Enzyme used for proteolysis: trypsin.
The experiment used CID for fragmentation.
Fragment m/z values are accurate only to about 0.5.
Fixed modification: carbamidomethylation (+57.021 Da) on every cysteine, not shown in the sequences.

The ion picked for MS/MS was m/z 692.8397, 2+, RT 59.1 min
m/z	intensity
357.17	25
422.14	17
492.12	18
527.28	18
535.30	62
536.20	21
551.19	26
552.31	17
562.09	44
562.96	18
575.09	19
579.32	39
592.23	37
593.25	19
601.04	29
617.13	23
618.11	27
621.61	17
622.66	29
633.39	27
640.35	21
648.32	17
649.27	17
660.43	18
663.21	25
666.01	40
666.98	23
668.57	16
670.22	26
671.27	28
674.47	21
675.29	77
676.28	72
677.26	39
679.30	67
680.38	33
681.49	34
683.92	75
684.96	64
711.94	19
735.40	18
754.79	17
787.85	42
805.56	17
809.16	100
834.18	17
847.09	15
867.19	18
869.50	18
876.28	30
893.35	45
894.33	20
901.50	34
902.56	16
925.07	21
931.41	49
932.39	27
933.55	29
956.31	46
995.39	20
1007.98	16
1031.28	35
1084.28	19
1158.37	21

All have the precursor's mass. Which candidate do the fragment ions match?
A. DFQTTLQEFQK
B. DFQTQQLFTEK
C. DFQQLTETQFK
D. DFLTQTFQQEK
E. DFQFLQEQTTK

A, DFQTTLQEFQK. How many b and y ions match? 8 for A, 4 for B, 2 for C, 2 for D and 2 for E.

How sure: near certain
Explained peaks:
ion	m/z
y3	422.14
b4	492.12
y4	551.19
y9²⁺	562.09
y5	679.30
y5 13C	680.38
parent-H2O²⁺	683.92
y7	893.35
y7 13C	894.33